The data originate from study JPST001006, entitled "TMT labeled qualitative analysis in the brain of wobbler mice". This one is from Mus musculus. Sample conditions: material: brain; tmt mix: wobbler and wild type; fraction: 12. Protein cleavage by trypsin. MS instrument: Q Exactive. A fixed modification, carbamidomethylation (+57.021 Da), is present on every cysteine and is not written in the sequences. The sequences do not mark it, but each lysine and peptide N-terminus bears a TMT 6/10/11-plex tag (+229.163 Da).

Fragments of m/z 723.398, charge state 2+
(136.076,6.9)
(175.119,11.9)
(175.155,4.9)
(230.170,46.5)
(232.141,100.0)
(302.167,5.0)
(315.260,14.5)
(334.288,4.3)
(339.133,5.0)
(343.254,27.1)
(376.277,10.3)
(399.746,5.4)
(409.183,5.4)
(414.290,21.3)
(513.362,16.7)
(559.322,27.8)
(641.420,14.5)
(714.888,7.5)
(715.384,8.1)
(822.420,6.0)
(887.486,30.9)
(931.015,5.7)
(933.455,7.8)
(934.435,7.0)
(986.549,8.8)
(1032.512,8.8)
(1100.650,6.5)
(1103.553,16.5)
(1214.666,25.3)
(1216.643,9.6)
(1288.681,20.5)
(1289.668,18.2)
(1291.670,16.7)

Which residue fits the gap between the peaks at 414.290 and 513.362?
Taking the difference yields 99.072, in agreement with valine (V), residue mass 99.068.

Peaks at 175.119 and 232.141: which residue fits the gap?
The difference is 57.022, which corresponds to glycine (G), residue mass 57.021.

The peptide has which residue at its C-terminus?
R (arginine).

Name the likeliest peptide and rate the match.
#1 LAVQMDVLDGR [99%]

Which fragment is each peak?
175.12 [y1+] | 232.14 [y2+] | 559.32 [y5+] | 933.46 [y8+] | 1032.51 [y9+] | 1103.55 [y10+] | 343.25 [b1+] | 414.29 [b2+] | 513.36 [b3+] | 641.42 [b4+] | 887.49 [b6+] | 986.55 [b7+] | 1214.67 [b9+] | 315.26 [a1+] | 714.89 [precursor-NH3++] | 230.17 [intact tag] | 715.38 [precursor-NH3++ M+1]

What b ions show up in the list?
b1, b2, b3, b4, b6, b7 and b9.

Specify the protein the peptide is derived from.
Tetratricopeptide repeat protein 5 (Ttc5, Q99LG4), residues 170 to 180.

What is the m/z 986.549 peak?
The peak at m/z 986.549 is the ion b7+, which here means the first 7 residues (LAVQMDV), charge 1+.

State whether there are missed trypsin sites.
None.